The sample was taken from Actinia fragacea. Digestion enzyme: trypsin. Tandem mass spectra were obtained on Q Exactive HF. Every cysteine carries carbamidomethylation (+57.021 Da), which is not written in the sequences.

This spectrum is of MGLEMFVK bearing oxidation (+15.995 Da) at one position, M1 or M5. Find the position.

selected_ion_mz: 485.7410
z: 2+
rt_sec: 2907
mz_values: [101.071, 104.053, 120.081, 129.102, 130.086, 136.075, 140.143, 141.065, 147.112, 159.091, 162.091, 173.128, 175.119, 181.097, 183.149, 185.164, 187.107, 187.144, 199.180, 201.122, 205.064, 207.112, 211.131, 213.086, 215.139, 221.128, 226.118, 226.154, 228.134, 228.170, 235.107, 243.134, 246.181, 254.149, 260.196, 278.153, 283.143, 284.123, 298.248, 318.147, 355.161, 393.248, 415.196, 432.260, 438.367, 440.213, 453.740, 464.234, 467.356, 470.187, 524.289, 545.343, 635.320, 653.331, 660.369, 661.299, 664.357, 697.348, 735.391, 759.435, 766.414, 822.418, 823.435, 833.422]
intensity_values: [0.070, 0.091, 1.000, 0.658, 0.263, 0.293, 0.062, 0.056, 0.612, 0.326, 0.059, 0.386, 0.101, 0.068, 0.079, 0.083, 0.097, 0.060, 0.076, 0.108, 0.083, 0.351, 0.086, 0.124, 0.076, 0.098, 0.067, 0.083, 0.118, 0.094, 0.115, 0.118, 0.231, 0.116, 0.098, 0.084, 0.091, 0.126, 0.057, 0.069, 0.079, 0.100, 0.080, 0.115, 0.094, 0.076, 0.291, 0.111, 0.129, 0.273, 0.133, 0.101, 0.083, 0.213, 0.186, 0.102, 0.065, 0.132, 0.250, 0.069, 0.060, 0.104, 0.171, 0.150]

It is M1, and not M5, that fits y4 at 524.289, y5 at 653.331 and y7 at 823.435. M(+15.99)GLEMFVK, modified at M1.

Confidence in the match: 0.99
Matched peaks: 104.053 = immonium M, 120.081 = immonium F, 129.102 = y1-H2O, 130.086 = y1-NH3, 141.065 = b2-CH4SO, 147.112 = y1, 205.064 = b2, 228.170 = y2-H2O, 246.181 = y2, 254.149 = b3-CH4SO, 318.147 = b3, 393.248 = y3, 453.740 = precursor-CH4SO++, 524.289 = y4, 635.320 = y5-H2O, 653.331 = y5, 661.299 = b6-CH4SO, 766.414 = y6, 823.435 = y7